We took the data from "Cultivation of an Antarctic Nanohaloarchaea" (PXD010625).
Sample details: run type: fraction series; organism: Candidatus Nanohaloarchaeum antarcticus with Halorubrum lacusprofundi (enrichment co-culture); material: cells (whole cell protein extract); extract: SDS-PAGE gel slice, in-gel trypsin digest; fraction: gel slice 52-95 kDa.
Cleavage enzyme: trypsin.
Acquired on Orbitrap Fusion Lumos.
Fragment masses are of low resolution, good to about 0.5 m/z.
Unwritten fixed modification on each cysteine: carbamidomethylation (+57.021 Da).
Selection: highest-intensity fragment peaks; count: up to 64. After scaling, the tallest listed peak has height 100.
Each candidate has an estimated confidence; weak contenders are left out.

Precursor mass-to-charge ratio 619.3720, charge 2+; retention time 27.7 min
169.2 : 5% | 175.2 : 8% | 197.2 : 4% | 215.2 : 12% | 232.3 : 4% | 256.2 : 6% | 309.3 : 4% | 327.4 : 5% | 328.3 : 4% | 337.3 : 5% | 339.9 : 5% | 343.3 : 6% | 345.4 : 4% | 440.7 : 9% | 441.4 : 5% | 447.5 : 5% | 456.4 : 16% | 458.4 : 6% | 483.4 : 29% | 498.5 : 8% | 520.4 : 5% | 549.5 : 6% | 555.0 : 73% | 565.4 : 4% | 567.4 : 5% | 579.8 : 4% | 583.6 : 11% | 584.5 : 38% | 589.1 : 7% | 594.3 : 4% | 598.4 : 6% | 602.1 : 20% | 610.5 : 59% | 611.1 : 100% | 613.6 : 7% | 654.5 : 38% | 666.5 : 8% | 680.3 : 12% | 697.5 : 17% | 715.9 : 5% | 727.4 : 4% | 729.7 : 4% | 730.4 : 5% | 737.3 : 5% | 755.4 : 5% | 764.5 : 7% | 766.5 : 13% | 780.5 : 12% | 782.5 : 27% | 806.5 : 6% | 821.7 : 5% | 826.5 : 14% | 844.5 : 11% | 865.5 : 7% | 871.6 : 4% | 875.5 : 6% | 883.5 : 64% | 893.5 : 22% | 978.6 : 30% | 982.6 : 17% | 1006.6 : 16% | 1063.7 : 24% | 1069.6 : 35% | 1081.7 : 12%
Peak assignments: 175.2 = y1 +R | 232.3 = y2 +G | 345.4 = y3 +L | 458.4 = y4 +L | 654.5 = y6 +PV | 782.5 = y7 +Q | 498.5 = y9^2 +GR | 555.0 = y10^2 +I | 456.4 = b4 | 584.5 = b5 +Q | 780.5 = b7 +PV | 893.5 = b8 +L | 1006.6 = b9 +L | 1063.7 = b10 +G | 764.5 = y7-H2O | 567.4 = b5-NH3 | 875.5 = b8-H2O | 215.2 = a2 or y2-NH3 | 610.5 = precursor-H2O^2
Peptide: EIGRQPVLLGR - confident, 99%
PTMs: none | Monoisotopic mass: 1236.7303 Da | Intensity explained: 41% | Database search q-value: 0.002 | Order taken from the database: G3-R4, P6-V7